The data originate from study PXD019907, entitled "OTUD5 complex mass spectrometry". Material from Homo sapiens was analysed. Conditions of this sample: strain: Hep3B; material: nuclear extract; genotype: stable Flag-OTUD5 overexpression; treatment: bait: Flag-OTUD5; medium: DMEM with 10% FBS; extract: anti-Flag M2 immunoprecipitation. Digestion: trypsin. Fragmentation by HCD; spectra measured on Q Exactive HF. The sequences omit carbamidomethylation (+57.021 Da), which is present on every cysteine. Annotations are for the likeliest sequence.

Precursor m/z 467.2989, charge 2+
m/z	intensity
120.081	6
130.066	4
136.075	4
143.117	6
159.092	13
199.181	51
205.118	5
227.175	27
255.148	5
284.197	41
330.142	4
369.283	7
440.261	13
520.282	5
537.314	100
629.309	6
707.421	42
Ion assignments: y4 at 440.261, y5 +P at 537.314, y7 +GI at 707.421, b2 +LI at 227.175, b3 +G at 284.197, y2-17 at 255.148, a2 at 199.181
Assignment: LIGIPPAPR (very high, 99%)
Chemical formula: C44H76N12O10 | Monoisotopic mass: 932.5807 Da | Precursor error: +2.7 ppm | Matched intensity: 82% | Cleavages seen: 4 of 8 | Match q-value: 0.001 | From protein: Stress-70 protein, mitochondrial (HSPA9, P38646) | Location: 505-513 | Protein's organism: Homo sapiens